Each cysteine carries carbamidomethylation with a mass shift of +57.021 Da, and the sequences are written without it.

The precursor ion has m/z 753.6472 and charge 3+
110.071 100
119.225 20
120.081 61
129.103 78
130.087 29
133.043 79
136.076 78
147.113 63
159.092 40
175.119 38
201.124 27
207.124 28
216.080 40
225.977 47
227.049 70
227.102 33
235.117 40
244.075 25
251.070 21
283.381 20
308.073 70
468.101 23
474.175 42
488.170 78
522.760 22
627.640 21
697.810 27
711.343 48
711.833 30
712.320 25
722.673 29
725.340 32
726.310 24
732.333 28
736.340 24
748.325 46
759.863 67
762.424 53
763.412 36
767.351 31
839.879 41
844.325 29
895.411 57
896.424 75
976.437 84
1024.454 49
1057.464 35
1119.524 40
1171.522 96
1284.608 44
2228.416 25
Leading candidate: CM(ox)CLCPHLFEGAACQNFK
Estimated probability: 0.99
Chemical formula: C94H143N27O28S5 | Precursor error: -0.1 ppm | Matched intensity: 58% | Bond coverage: 11 of 17 | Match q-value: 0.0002 | Order not shown by the fragments: C1-M2, G11-A12, A13-F17
Peak annotations:
- 147.11: y1
- 767.35: y6
- 895.41: y8
- 1024.45: y9
- 1171.52: y10
- 1284.61: y11
- 711.34: y12²⁺
- 759.86: y13²⁺
- 839.88: y14²⁺
- 896.42: y15²⁺
- 976.44: y16²⁺
- 308.07: b2
- 468.10: b3
- 488.17: b7²⁺
- 129.10: y1-H2O
- 130.09: y1-NH3
- 244.08: b2-CH4SO
- 133.04: a1
- 207.12: int(PH-CO)
- 235.12: int(PH)
- 474.18: int(ACQN)
- 110.07: imm(H)
- 120.08: imm(F)

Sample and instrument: Origin (species): Scophthalmus maximus. Conditions of this sample: material: liver lipid droplets; time: 48 hours post-injection; treatment: PBS injection (control). The digest was prepared with trypsin. Note that the data were acquired on Q Exactive HF with HCD fragmentation.